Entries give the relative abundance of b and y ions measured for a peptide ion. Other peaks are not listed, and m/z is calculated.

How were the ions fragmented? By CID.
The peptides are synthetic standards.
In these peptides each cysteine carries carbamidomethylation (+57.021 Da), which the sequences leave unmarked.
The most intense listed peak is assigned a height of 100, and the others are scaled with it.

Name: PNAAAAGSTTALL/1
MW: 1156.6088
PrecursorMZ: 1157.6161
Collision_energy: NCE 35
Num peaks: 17
354.177 2 b4
425.214 4 b5
496.251 12 b6
518.318 3 y5
553.273 8 b7
605.350 3 y6
640.305 5 b8
662.372 3 y7
733.409 12 y8
741.353 7 b9
804.446 7 y9
842.400 11 b10
875.483 3 y10
913.437 49 b11
946.520 5 y11
1026.521 100 b12
1060.563 2 y12

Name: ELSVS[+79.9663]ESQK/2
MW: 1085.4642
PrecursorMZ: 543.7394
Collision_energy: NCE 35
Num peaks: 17
243.134 14 b2
246.127 4 y4(2+)
275.171 4 y2
330.166 5 b3
362.203 24 y3
379.160 13 y6(2+)
422.676 60 y7(2+)
429.234 10 b4
479.218 9 y8(2+)
491.246 17 y4
658.244 100 y5
725.275 1 b6
757.313 19 y6
812.307 2 b7
844.345 47 y7
940.366 6 b8
957.429 4 y8

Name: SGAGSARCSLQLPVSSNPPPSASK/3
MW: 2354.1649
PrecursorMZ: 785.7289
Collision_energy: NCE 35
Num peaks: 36
342.190 1 y7(2+)
474.222 1 b10(2+)
486.243 2 y10(2+)
489.267 2 y5
538.251 13 b11(2+)
584.304 35 y12(2+)
586.320 17 y6
587.290 4 b7
594.793 37 b12(2+)
640.846 11 y13(2+)
643.320 7 b13(2+)
683.372 100 y7
692.854 27 b14(2+)
704.875 2 y14(2+)
736.370 16 b15(2+)
747.320 3 b8
761.417 2 y15(2+)
797.415 9 y8
836.907 100 b17(2+)
884.447 8 y9
885.434 12 b18(2+)
933.960 2 b19(2+)
947.436 5 b10
971.479 12 y10
982.486 1 b20(2+)
998.518 2 y19(2+)
1026.002 2 b21(2+)
1061.521 9 b22(2+)
1070.548 4 y11
1075.495 11 b11
1105.037 3 b23(2+)
1106.063 3 y22(2+)
1167.600 24 y12
1188.579 32 b12
1280.684 2 y13
1384.700 1 b14

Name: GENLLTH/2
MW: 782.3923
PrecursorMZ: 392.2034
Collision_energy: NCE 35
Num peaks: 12
156.077 3 y1
187.071 40 b2
257.124 19 y2
299.171 10 y5(2+)
301.114 13 b3
363.693 5 y6(2+)
370.208 63 y3
414.198 28 b4
483.293 18 y4
527.282 10 b5
597.336 100 y5
628.330 3 b6

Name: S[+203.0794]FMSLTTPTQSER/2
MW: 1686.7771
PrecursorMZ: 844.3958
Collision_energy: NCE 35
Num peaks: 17
391.194 5 y3
519.252 3 y4
560.286 2 y10(2+)
569.228 6 b3
620.300 2 y5
625.806 10 y11(2+)
656.260 2 b4
699.340 3 y12(2+)
717.353 100 y6
769.344 10 b5
818.400 52 y7
919.448 69 y8
971.439 2 b7
1032.532 13 y9
1119.564 23 y10
1250.604 5 y11
1513.673 1 b12

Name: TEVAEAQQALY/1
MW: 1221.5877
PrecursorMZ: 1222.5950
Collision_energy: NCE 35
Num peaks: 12
494.261 2 y4
530.246 2 b5
601.283 4 b6
622.320 5 y5
693.357 4 y6
729.341 9 b7
822.399 4 y7
857.400 16 b8
893.436 6 y8
928.437 50 b9
992.505 3 y9
1041.521 100 b10

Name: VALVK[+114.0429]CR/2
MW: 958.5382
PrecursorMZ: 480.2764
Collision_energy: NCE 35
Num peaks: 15
171.113 7 b2
175.119 4 y1
284.197 22 b3
335.150 15 y2
338.682 10 y4(2+)
383.265 10 b4
393.221 2 b6(2+)
395.224 100 y5(2+)
430.742 16 y6(2+)
577.287 60 y3
625.403 9 b5
676.356 35 y4
785.434 3 b6
789.440 19 y5
860.477 2 y6

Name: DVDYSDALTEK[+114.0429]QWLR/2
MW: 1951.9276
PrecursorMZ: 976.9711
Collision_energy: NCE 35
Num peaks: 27
288.203 3 y2
330.130 7 b3
474.282 18 y3
493.193 4 b4
580.225 4 b5
602.341 29 y4
629.849 2 y9(2+)
687.362 1 y10(2+)
695.252 4 b6
730.878 5 y11(2+)
766.289 17 b7
812.410 9 y12(2+)
844.479 49 y5
869.923 11 y13(2+)
879.373 18 b8
1074.569 100 y7
1109.463 5 b10
1187.653 38 y8
1258.690 23 y9
1351.601 5 b11
1373.717 15 y10
1460.749 19 y11
1479.660 4 b12
1623.812 1 y12
1665.739 3 b13
1738.839 1 y13
1778.823 5 b14

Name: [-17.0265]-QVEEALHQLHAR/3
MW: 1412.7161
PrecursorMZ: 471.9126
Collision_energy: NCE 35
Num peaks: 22
175.119 3 y1
192.111 1 y3(2+)
211.108 15 b2
246.156 6 y2
248.653 1 y4(2+)
312.682 9 y5(2+)
340.150 12 b3
381.212 79 y6(2+)
383.215 20 y3
395.690 100 b7(2+)
437.754 46 y7(2+)
459.719 10 b8(2+)
496.299 13 y4
516.261 1 b9(2+)
537.794 55 y9(2+)
540.230 9 b5
584.791 25 b10(2+)
602.315 37 y10(2+)
624.358 20 y5
761.417 4 y6
790.373 2 b7
918.432 3 b8

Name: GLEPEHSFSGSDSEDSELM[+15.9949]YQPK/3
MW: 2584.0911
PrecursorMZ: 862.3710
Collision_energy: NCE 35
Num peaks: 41
244.166 3 y2
372.224 6 y3
535.287 13 y4
563.758 1 y9(2+)
564.751 2 b11(2+)
622.265 4 b12(2+)
628.279 1 y10(2+)
663.310 2 b6
665.781 3 b13(2+)
671.795 2 y11(2+)
682.323 19 y5
729.309 2 y12(2+)
730.302 8 b14(2+)
750.342 2 b7
772.825 1 y13(2+)
787.816 14 b15(2+)
795.407 21 y6
801.335 5 y14(2+)
831.332 13 b16(2+)
844.851 11 y15(2+)
895.853 20 b17(2+)
918.386 2 y16(2+)
924.450 8 y7
952.395 20 b18(2+)
961.902 2 y17(2+)
984.442 3 b9
1011.482 9 y8
1025.913 21 b19(2+)
1030.431 1 y18(2+)
1041.464 2 b10
1107.444 29 b20(2+)
1126.509 13 y9
1128.496 6 b11
1143.479 16 y20(2+)
1171.474 100 b21(2+)
1208.000 3 y21(2+)
1243.523 3 b12
1255.551 4 y10
1330.555 2 b13
1342.583 3 y11
1459.597 2 b14